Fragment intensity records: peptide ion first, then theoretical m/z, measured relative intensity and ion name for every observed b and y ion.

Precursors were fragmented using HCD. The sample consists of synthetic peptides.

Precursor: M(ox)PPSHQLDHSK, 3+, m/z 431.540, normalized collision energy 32
(147.113 22) = y1,
(234.145 32) = y2,
(245.095 4) = b2,
(283.623 1) = b5(2+),
(300.161 1) = y5(2+),
(347.652 2) = b6(2+),
(364.190 6) = y6(2+),
(371.204 35) = y3,
(404.195 41) = b7(2+),
(429.180 1) = b4,
(432.720 16) = y7(2+),
(461.708 2) = b8(2+),
(476.236 17) = y8(2+),
(486.231 15) = y4,
(524.762 100) = y9(2+),
(530.237 2) = b9(2+),
(566.239 4) = b5,
(573.289 56) = y10(2+),
(573.753 4) = b10(2+),
(599.315 20) = y5,
(727.373 11) = y6,
(864.432 3) = y7,
(922.409 2) = b8,
(951.464 3) = y8,
(1048.517 2) = y9

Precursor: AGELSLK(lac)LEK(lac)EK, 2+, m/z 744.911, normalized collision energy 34
(129.066 34) = b2,
(147.113 100) = y1,
(258.108 58) = b3,
(276.155 33) = y2,
(371.193 66) = b4,
(458.225 27) = b5,
(476.271 63) = y3,
(718.398 79) = y5

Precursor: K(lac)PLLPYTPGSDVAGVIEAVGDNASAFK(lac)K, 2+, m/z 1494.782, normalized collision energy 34
(298.176 22) = b2,
(347.229 14) = y2,
(411.260 100) = b3,
(494.297 10) = y3,
(524.344 46) = b4,
(565.334 5) = y4,
(652.366 10) = y5,
(837.446 14) = y7,
(885.508 5) = b7,
(1009.495 22) = y9,
(1052.531 6) = y21(2+),
(1179.600 12) = y11,
(1308.643 8) = y12,
(1421.727 5) = y13,
(1421.729 5) = b27(2+)

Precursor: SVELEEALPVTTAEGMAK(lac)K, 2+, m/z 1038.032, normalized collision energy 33
(147.113 24) = y1,
(187.108 16) = b2,
(316.150 25) = b3,
(347.229 6) = y2,
(418.266 10) = y3,
(429.234 8) = b4,
(606.328 14) = y5,
(687.320 6) = b6,
(735.371 6) = y6,
(758.357 10) = b7,
(806.408 8) = y7,
(907.455 12) = y8,
(1008.503 14) = y9,
(1107.571 5) = y10,
(1204.624 100) = y11,
(1317.708 19) = y12,
(1388.745 5) = y13,
(1517.788 6) = y14,
(1657.799 5) = b16

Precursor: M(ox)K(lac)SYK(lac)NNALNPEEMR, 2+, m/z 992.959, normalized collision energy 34
(175.119 60) = y1,
(306.159 29) = y2,
(348.159 51) = b2,
(435.191 29) = b3,
(435.202 29) = y3,
(661.297 100) = y5,
(775.340 38) = y6,
(888.424 37) = y7,
(1073.504 24) = y9,
(1187.547 50) = y10,
(1387.663 32) = y11,
(1637.759 33) = y13

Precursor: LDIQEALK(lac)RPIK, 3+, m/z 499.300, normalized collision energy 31
(147.113 54) = y1,
(229.118 56) = b2,
(260.197 12) = y2,
(413.779 1) = y6(2+),
(449.298 16) = y7(2+),
(470.261 6) = b4,
(513.351 7) = y4,
(513.819 18) = y8(2+),
(577.848 40) = y9(2+),
(599.304 1) = b5,
(618.851 4) = b10(2+),
(634.390 52) = y10(2+),
(670.341 6) = b6,
(691.904 100) = y11(2+),
(713.467 12) = y5,
(826.551 13) = y6,
(897.588 19) = y7,
(1026.631 34) = y8,
(1154.689 6) = y9

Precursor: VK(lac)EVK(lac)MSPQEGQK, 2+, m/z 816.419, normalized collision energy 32
(147.113 22) = y1,
(275.171 4) = y2,
(300.192 91) = b2,
(332.193 22) = y3,
(429.234 100) = b3,
(430.233 10) = b6(2+),
(461.235 16) = y4,
(522.276 1) = b8(2+),
(528.303 29) = b4,
(552.771 7) = y9(2+),
(589.294 1) = y5,
(602.306 1) = y10(2+),
(679.337 1) = b11(2+),
(686.347 79) = y6,
(728.419 16) = b5,
(773.379 70) = y7,
(859.459 4) = b6,
(904.419 75) = y8,
(1104.535 47) = y9,
(1203.604 21) = y10,
(1332.646 40) = y11

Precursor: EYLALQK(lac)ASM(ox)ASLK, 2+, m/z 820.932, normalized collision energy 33
(147.113 37) = y1,
(260.197 15) = y2,
(293.113 100) = b2,
(347.229 25) = y3,
(406.197 48) = b3,
(418.266 16) = y4,
(477.234 25) = b4,
(495.269 8) = b8(2+),
(565.301 21) = y5,
(590.318 10) = b5,
(652.333 36) = y6,
(723.371 65) = y7,
(923.487 59) = y8,
(1051.545 45) = y9,
(1164.629 53) = y10,
(1235.666 34) = y11

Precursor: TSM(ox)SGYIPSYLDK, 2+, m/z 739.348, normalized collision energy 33
(147.113 100) = y1,
(189.087 16) = b2,
(262.140 73) = y2,
(375.224 47) = y3,
(538.287 38) = y4,
(625.319 17) = y5

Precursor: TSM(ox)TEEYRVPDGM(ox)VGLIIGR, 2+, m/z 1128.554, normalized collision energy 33
(175.119 75) = y1,
(232.140 29) = y2,
(345.224 32) = y3,
(458.309 11) = y4,
(628.414 24) = y6,
(727.482 20) = y7,
(781.430 39) = y14(2+),
(845.951 15) = y15(2+),
(910.472 26) = y16(2+),
(931.539 100) = y9,
(960.996 8) = y17(2+),
(1014.420 9) = b8,
(1034.514 15) = y18(2+),
(1113.488 14) = b9,
(1143.619 49) = y11,
(1242.688 16) = y12,
(1325.568 82) = b11

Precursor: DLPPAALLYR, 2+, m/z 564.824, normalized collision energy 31
(175.119 6) = y1,
(229.118 7) = b2,
(318.197 1) = y5(2+),
(326.171 1) = b3,
(338.182 2) = y2,
(402.242 45) = y7(2+),
(423.224 1) = b4,
(450.769 100) = y8(2+),
(451.266 50) = y3,
(507.311 1) = y9(2+),
(564.350 29) = y4,
(635.388 8) = y5,
(706.425 12) = y6,
(803.477 54) = y7,
(900.530 20) = y8

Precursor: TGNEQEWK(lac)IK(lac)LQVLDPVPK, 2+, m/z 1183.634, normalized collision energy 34
(147.113 11) = y1,
(159.076 4) = b2,
(244.166 100) = y2,
(273.119 8) = b3,
(402.162 12) = b4,
(440.287 62) = y4,
(530.221 6) = b5,
(555.314 14) = y5,
(659.263 10) = b6,
(668.398 11) = y6,
(767.466 8) = y7,
(895.525 8) = y8,
(1008.609 10) = y9,
(1045.458 14) = b8,
(1158.543 8) = b9,
(1208.725 27) = y10,
(1321.809 22) = y11,
(1521.925 15) = y12